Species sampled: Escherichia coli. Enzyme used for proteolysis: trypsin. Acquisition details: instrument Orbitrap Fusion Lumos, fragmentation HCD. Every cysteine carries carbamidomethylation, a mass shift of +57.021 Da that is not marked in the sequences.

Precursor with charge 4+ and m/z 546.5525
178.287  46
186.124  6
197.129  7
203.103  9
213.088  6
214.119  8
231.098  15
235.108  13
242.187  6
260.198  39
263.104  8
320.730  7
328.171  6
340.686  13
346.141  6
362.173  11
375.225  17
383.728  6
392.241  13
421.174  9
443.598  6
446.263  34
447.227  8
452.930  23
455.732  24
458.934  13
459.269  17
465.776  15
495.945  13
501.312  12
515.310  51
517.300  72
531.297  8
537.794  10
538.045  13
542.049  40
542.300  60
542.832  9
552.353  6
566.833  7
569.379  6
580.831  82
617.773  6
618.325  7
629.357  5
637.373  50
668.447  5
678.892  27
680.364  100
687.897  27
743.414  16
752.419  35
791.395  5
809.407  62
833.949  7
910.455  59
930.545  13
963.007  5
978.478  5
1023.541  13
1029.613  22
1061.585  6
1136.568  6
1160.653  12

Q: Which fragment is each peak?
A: y2+ +IK (260.198), y3+ +D (375.225), y4+ +A (446.263), y5+ +A (517.300), y6+ +Y (680.364), y6++ (340.686), y7+ +E (809.407), y8+ +T (910.455), y8++ (455.732), y9+ +L (1023.541), b5+ (569.379), b6+ +V (668.447), b7++ +D (392.241), b8+ +F (930.545), b8++ (465.776), b9+ +V (1029.613), b9++ (515.310), b10+ +M (1160.653), b10++ (580.831), b11++ +L (637.373), b12++ +T (687.897), b12+++ (458.934), b13++ +E (752.419), b14++ +Y (833.949), y2-H2O+ (242.187), y7-H2O+ (791.395), y10-H2O+ (1136.568), y11-H2O++ (618.325), b5-NH3+ (552.353), b7-NH3++ (383.728), b12-H2O++ (678.892), b13-H2O++ (743.414), prec-H2O++++ (542.049), prec-NH3++++ (542.300), internal-VN-CO (186.124), internal-TE-CO (203.103), internal-TE-H2O (213.088), internal-VN (214.119), internal-TE (231.098), internal-YA (235.108), internal-DF (263.104), internal-VDF (362.173), internal-YAAD (421.174), b12+++ isotope (459.269)

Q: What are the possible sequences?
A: KKVVNVDFVMLTEYAADIK (99%)